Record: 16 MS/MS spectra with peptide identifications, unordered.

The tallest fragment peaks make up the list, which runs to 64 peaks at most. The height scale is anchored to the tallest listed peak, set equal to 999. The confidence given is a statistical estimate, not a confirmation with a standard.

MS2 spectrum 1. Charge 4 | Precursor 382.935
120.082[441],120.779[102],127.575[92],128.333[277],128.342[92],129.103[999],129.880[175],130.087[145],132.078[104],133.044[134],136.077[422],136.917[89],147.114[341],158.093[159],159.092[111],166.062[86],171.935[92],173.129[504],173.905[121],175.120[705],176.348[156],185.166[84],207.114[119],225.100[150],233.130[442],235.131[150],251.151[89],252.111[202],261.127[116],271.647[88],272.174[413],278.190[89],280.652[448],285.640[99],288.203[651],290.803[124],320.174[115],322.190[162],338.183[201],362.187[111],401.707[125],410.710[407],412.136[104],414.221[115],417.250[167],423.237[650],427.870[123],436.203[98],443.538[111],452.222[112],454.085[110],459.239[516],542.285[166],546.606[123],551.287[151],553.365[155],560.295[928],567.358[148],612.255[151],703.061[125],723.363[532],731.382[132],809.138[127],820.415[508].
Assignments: y1 (175.120), y2 (322.190), y3 (423.237), y4 (560.295), y4^2 (280.652), y5 (723.363), y5^2 (362.187), y6 (820.415), y6^2 (410.710), y7^2 (459.239), y10^3 (443.538), b3 (338.183), b4 (452.222), b5 (612.255), y1-17 (158.093), y4-18 (542.285), y4-18^2 (271.647), y6-18^2 (401.707), b3-18 (320.174), a2 (173.129), int PY-28 (233.130), int LH (251.151), int HN (252.111), int PY (261.127), imm F (120.082), imm C(cam) (133.044), imm Y (136.077)
Sequences that fit:
#1 SLHNC(cam)PPYHTFR [0.99]
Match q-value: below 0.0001

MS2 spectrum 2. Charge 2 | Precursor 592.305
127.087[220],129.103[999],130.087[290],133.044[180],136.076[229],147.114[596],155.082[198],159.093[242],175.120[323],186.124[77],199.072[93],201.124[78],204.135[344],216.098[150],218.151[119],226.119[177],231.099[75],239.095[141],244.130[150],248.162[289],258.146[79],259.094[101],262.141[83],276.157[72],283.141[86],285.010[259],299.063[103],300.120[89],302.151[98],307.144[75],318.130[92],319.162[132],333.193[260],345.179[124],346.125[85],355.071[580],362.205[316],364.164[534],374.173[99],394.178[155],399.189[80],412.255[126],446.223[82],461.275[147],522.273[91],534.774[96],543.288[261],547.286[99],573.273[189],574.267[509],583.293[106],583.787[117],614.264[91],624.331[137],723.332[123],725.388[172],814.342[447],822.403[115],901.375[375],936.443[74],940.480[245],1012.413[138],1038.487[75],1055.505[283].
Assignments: y1 (147.114), y2 (248.162), y3 (362.205), y4 (461.275), y5 (624.331), y6 (725.388), y8 (940.480), y9 (1055.505), b2 (244.130), b6 (723.332), b7 (822.403), b8 (936.443), y1-18 (129.103), y1-17 (130.087), y3-17 (345.179), y9-17 (1038.487), b2-18 (226.119), precursor-18^2 (583.293), precursor-17^2 (583.787), imm Y (136.076)
Sequences that fit:
#1 KDSQTYVNTK [0.99]
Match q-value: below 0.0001

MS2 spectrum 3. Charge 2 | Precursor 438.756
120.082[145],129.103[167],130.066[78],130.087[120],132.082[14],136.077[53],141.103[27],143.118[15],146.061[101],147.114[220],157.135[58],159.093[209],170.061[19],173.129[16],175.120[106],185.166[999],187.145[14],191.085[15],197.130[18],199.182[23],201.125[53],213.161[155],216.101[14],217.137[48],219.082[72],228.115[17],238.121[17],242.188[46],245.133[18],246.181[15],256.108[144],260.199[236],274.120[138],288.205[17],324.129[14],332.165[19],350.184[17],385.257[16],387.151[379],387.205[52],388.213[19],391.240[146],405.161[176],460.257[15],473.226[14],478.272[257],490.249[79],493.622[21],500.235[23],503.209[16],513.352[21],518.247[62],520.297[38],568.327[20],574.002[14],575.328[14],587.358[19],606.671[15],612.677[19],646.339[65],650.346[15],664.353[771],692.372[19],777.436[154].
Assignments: y1 (147.114), y2 (260.199), y3 (391.240), y4 (478.272), y5 (664.353), y6 (777.436), b2 (213.161), y1-18 (129.103), y1-17 (130.087), y2-18 (242.188), y4-18 (460.257), y5-18 (646.339), a2 (185.166), int SM-28 (191.085), int MI-28 (217.137), int SM (219.082), int MI (245.133), int WS-18 (256.108), int WS (274.120), int SMI (332.165), int WSM-18 (387.151), int IWS (387.205), int WSM (405.161), int IWSM (518.247), imm W (159.093)
Sequences that fit:
#1 VIWSMIK [0.99]
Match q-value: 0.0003

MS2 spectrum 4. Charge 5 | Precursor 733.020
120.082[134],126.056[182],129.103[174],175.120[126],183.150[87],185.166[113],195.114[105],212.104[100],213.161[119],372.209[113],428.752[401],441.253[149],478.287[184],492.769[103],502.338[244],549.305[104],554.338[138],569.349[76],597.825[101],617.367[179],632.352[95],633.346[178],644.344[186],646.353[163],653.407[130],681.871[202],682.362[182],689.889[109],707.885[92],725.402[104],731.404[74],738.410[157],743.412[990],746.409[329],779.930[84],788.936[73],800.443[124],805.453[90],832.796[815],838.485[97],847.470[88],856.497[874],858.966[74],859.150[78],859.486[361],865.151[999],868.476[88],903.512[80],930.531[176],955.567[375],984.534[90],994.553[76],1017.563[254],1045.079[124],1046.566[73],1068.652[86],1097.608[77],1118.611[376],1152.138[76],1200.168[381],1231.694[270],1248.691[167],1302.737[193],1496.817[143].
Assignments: y1 (175.120), y4 (502.338), y5 (617.367), y6 (746.409), y7 (859.486), y8 (930.531), y9 (1017.563), y10 (1118.611), y11 (1231.694), y12 (1302.737), y14 (1496.817), y15^2 (805.453), y19^2 (994.553), y20^2 (1045.079), y23^2 (1200.168), y23^3 (800.443), y24^2 (1248.691), y24^3 (832.796), y25^3 (865.151), b6 (644.344), b7 (743.412), b7^2 (372.209), b8 (856.497), b8^2 (428.752), b9 (955.567), b9^2 (478.287), b10 (1068.652), b7-18 (725.402), b8-18 (838.485), int VI-28 (185.166), int PP (195.114), int PN (212.104), int VI (213.161), int PPFV (441.253), int PPFVI (554.338), int PPFVIV (653.407), imm F (120.082)
Sequences that fit:
#1 SSKPPFVIVLPPPNVTGALHIGHALTSAIEDTIIR [0.99]
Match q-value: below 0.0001

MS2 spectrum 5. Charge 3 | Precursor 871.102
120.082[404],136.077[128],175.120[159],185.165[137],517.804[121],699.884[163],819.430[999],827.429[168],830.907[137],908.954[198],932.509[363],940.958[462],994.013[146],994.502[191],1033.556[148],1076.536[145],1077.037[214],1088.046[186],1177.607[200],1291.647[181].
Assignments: y1 (175.120), y7 (819.430), y8 (932.509), y9 (1033.556), y11 (1177.607), y12 (1291.647), y20-18^2 (1076.536), y20-17^2 (1077.037), a2 (185.165), imm F (120.082)
Sequences that fit:
#1 LVNDTLATEESFNGSTLSTDDLLR [0.90]
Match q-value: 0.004

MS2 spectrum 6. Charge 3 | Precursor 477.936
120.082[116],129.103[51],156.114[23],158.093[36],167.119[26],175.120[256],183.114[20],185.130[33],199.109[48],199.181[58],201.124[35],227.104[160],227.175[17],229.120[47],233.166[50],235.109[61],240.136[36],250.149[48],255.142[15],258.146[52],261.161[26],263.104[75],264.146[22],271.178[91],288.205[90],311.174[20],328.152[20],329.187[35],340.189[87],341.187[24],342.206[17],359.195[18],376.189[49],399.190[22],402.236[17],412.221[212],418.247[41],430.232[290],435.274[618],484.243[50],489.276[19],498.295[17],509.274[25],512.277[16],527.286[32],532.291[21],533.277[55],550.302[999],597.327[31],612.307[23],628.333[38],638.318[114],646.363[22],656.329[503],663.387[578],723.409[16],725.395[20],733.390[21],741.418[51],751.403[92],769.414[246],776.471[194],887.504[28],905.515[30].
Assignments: y1 (175.120), y2 (288.205), y3 (435.274), y4 (550.302), y5 (663.387), y6 (776.471), y7 (905.515), b2 (258.146), b3 (329.187), b4 (430.232), b5 (527.286), b5^2 (264.146), b6 (656.329), b7 (769.414), y1-17 (158.093), y2-17 (271.178), y3-17 (418.247), y4-18 (532.291), y4-17 (533.277), y5-17 (646.363), y7-18 (887.504), b2-18 (240.136), b3-18 (311.174), b4-18 (412.221), b5-18 (509.274), b5-18^2 (255.142), b6-18 (638.318), b7-18 (751.403), a4 (402.236), a6 (628.333), a7 (741.418), int TP (199.109), int LL-28 (199.181), int LD-28 (201.124), int PE (227.104), int LL (227.175), int LD (229.120), int FI-28 (233.166), int DF-28 (235.109), int FI (261.161), int DF (263.104), int TPE (328.152), int PEL (340.189), int LLD (342.206), int LDF (376.189), int EATP (399.190), int LLDF (489.276), imm F (120.082)
Sequences that fit:
#1 KEATPELLDFIR [0.99]
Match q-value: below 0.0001

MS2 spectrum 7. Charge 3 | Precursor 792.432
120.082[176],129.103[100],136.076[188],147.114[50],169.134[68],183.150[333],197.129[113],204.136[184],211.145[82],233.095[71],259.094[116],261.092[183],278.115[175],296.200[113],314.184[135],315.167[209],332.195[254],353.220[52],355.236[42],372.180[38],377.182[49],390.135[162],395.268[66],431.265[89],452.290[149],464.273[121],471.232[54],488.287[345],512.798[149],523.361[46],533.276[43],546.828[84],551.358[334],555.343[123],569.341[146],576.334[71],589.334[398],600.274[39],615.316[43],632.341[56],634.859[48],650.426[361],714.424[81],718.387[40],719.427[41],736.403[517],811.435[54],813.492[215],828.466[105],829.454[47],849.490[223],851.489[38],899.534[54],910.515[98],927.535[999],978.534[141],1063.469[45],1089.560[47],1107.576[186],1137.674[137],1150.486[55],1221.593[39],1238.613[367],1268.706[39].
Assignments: y1 (147.114), y2 (204.136), y3 (332.195), y4 (431.265), y5 (488.287), y6 (589.334), y7 (736.403), y8 (849.490), y9 (978.534), y10 (1107.576), y11 (1238.613), b2 (197.129), b3 (296.200), b4 (395.268), b5 (452.290), b6 (551.358), b7 (650.426), b8 (813.492), b9 (927.535), b11 (1137.674), b12 (1268.706), y1-18 (129.103), y3-18 (314.184), y3-17 (315.167), y7-18 (718.387), y10-18 (1089.560), y11-17 (1221.593), b9-17 (910.515), a2 (169.134), a6 (523.361), int PI-28 (183.150), int PI (211.145), int ME-28 (233.095), int EE (259.094), int ME (261.092), int YN (278.115), int PVVG (353.220), int VVGV (355.236), int EEL (372.180), int VYN (377.182), int MEE (390.135), int PIME (471.232), int PIMEE (600.274), imm F (120.082), imm Y (136.076)
Sequences that fit:
#1 VPVVGVVYNPIMEELFTGVQGK [0.95]
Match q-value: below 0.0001

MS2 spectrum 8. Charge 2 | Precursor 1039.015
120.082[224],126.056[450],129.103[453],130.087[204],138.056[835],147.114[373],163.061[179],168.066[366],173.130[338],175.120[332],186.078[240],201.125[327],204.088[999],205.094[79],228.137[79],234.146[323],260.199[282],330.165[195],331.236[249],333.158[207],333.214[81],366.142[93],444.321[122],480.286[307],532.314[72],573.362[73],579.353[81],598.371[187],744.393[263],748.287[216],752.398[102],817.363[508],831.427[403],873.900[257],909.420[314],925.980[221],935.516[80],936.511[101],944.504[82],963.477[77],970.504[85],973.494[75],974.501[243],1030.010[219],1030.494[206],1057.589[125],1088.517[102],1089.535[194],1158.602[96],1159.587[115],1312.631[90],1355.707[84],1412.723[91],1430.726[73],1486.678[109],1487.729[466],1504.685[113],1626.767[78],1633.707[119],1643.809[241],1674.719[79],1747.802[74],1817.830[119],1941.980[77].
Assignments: y1 (147.114), y2 (260.199), y3 (331.236), y4 (444.321), y5 (573.362), y16^2 (925.980), b6 (748.287), b14 (1633.707), b14^2 (817.363), b15^2 (873.900), b16 (1817.830), b16^2 (909.420), y1-18 (129.103), y1-17 (130.087), y17-18^2 (974.501), precursor-18^2 (1030.010), precursor-17^2 (1030.494)
Sequences that fit:
#1 (pyro)-QDYKDDATREEAVELALK [0.90]
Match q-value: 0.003; Species: Arabidopsis thaliana

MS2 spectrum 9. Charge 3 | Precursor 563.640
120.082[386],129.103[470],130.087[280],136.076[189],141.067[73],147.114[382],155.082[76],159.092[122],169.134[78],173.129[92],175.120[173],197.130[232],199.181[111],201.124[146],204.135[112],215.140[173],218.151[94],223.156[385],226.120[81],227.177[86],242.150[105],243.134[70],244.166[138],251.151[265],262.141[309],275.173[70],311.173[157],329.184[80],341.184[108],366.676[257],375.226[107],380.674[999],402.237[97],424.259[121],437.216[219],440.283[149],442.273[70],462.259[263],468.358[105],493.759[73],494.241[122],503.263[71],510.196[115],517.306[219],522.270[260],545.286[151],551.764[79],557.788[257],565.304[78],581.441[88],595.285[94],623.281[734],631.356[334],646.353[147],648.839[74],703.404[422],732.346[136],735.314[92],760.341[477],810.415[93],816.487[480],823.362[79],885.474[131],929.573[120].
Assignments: y1 (147.114), y2 (262.141), y3 (375.226), y4 (462.259), y7 (703.404), y8 (816.487), y9 (929.573), b2 (251.151), b4 (494.241), b5 (623.281), b6 (760.341), b6^2 (380.674), b7^2 (437.216), b8^2 (493.759), b9^2 (522.270), b10^2 (557.788), y1-18 (129.103), y1-17 (130.087), b12-18^2 (648.839), a2 (223.156), a5 (595.285), a6 (732.346), int IS-28 (173.129), int IL-28 (199.181), int IS (201.124), int IL (227.177), int LGA (242.150), int GAIS (329.184), int NEEH (510.196)
Sequences that fit:
#1 HINEEHILGAISIDK [0.99]
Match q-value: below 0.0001; Species: Arabidopsis thaliana

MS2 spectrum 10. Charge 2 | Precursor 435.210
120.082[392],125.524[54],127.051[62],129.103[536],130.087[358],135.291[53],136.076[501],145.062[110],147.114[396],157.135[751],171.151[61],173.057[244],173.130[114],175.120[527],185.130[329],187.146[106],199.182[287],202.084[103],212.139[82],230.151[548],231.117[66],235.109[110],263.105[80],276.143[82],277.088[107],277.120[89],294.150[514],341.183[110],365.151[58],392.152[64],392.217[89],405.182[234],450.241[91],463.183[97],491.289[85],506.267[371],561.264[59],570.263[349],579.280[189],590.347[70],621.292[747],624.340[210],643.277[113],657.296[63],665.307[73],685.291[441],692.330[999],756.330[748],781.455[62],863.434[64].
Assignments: y1 (147.114), y2 (294.150), y4 (570.263), y5 (685.291), y6 (756.330), b2 (185.130), y1-18 (129.103), y1-17 (130.087), y2-64 (230.151), y3-18 (405.182), y4-64 (506.267), y5-64 (621.292), y6-64 (692.330), a2 (157.135), int ADFE (463.183), imm F (120.082)
Sequences that fit:
#1 IADFEM(ox)K [0.99]
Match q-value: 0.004

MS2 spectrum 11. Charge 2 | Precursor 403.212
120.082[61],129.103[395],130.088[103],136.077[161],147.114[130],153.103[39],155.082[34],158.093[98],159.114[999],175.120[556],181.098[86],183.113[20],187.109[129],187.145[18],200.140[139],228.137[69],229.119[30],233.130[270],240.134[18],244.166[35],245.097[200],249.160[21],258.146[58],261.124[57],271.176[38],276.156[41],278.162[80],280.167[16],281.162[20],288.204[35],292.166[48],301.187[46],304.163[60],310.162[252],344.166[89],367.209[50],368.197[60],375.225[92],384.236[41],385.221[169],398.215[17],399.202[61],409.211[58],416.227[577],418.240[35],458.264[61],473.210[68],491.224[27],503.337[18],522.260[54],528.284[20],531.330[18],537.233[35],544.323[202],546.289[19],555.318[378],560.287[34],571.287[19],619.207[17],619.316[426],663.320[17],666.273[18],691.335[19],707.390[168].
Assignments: y1 (147.114), y2 (276.156), y3 (375.225), y4 (522.260), y5 (619.316), y5^2 (310.162), b2 (187.109), y1-18 (129.103), y1-17 (130.088), y2-18 (258.146), y4-64 (458.264), y5-64 (555.318), y5-64^2 (278.162), a2 (159.114), int VPM(ox) (344.166), int PM(ox)VE (473.210)
Sequences that fit:
#1 SVPM(ox)VEK [0.99]
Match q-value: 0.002

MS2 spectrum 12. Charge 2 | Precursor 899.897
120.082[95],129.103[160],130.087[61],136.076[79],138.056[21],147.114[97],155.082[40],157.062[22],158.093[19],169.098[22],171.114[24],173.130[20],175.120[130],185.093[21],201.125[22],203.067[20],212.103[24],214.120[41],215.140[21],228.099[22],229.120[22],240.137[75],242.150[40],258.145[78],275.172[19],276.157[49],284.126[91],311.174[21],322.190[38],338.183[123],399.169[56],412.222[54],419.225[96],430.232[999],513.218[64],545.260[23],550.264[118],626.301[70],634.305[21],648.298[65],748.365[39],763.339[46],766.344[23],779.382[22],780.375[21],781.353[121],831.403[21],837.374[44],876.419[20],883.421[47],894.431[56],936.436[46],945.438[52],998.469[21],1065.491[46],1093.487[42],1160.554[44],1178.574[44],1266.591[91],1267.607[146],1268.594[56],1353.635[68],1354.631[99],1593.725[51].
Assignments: y1 (175.120), y2 (338.183), y4 (550.264), y6 (766.344), y7 (837.374), y8 (936.436), y9 (1065.491), y10 (1178.574), y1-17 (158.093), y10-18 (1160.554), imm Y (136.076)
Sequences that fit:
#1 GM(ox)TEDALEVATDPDYR [0.99]
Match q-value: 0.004

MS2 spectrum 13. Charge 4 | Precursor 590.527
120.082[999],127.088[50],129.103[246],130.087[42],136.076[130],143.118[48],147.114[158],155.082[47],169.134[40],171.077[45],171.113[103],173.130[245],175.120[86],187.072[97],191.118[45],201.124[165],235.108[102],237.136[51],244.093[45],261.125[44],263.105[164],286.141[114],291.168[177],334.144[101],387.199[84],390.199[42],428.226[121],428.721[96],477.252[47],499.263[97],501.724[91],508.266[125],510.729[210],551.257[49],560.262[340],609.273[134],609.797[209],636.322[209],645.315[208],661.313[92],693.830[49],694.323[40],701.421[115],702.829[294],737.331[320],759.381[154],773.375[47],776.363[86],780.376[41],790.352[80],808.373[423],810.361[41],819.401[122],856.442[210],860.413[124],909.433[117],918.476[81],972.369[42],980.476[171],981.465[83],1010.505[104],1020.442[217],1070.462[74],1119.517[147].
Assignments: y1 (147.114), y3 (291.168), y4 (428.226), y5 (499.263), y6 (636.322), y7 (773.375), y7^2 (387.199), y8 (860.413), y9 (1020.442), y9^2 (510.729), y10 (1119.517), y10^2 (560.262), y11^2 (609.797), y12^2 (645.315), y13^2 (702.829), y14^2 (776.363), b5 (609.273), b7 (737.331), b8 (808.373), b10 (1070.462), y1-18 (129.103), y1-17 (130.087), y9-18^2 (501.724), y10-18^2 (551.257), y13-18^2 (693.830), y13-17^2 (694.323), b8-18 (790.352), b13-18^2 (661.313), a8 (780.376), int AV-28 (143.118), int AV (171.113), int DA (187.072), int FS (235.108), int DAG (244.093), int FD (263.105), int DAV (286.141), int AFD (334.144), imm F (120.082)
Sequences that fit:
#1 KFSMDAGAFDAVVC(cam)SHHAHSGK [0.99]
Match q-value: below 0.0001; Species: Arabidopsis thaliana

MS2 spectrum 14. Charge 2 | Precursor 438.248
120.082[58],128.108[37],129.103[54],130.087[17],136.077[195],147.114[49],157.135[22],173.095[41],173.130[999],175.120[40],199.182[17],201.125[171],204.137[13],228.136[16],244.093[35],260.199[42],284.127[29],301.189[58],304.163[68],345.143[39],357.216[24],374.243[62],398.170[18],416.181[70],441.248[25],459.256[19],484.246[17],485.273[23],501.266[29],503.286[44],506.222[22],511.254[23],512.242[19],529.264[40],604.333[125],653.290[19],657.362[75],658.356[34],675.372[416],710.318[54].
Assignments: y1 (147.114), y2 (260.199), y3 (374.243), y4 (503.286), y5 (604.333), y6 (675.372), b2 (201.125), y1-18 (129.103), y1-17 (130.087), y3-17 (357.216), y4-18 (485.273), y6-18 (657.362), b5-18 (484.246), a2 (173.130), int AT (173.095), int NL (228.136), int EN (244.093), int TEN (345.143), int ATEN (416.181)
Sequences that fit:
#1 SLATENLK [0.99]
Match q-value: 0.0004

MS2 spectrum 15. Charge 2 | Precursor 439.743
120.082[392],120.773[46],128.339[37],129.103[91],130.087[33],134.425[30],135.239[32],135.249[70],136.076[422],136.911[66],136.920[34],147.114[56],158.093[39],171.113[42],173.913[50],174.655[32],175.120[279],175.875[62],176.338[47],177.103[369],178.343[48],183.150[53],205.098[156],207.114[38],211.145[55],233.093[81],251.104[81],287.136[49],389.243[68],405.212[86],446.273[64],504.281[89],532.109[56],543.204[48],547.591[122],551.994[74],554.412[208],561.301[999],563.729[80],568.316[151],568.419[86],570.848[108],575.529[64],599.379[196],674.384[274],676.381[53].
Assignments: y1 (175.120), y3 (405.212), y4 (504.281), y5 (561.301), y6 (674.384), b2 (205.098), y1-17 (158.093), y2-17 (287.136), a2 (177.103), int IG (171.113), imm F (120.082)
Sequences that fit:
#1 GFIGVTER [0.98]
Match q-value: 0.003

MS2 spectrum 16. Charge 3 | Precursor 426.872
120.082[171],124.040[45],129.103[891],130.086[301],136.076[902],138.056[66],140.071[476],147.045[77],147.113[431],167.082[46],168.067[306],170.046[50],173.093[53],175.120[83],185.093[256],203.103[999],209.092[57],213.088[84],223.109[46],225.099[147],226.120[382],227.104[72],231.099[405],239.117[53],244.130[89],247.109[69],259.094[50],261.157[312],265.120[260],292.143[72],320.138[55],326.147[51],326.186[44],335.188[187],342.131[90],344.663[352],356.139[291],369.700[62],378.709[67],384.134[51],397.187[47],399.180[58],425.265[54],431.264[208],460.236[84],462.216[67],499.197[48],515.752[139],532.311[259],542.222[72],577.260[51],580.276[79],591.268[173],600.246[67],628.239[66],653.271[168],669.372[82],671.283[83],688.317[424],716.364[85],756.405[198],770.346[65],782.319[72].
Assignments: y1 (147.113), y2 (261.157), y4 (431.264), y5 (532.311), y6 (669.372), y6^2 (335.188), y7 (756.405), y7^2 (378.709), y8^2 (460.236), b2 (231.099), y1-18 (129.103), y1-17 (130.086), y2-17 (244.130), y6-18^2 (326.186), y7-18^2 (369.700), y9-18^2 (515.752), y10-18^2 (580.276), b2-18 (213.088), b3-18 (342.131), a2 (203.103), int TA (173.093), int SH (225.099), int HT (239.117), int EE (259.094), int SHT (326.147), int SHTA (397.187), imm Y (136.076)
Sequences that fit:
#1 TEEYSHTAVNK [0.99]
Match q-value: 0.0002

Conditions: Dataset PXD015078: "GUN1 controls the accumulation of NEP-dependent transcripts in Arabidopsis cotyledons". The analysed material came from Arabidopsis thaliana. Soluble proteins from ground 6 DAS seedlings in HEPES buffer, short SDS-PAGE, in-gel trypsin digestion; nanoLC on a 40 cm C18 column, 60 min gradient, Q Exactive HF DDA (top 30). For digestion, trypsin was used.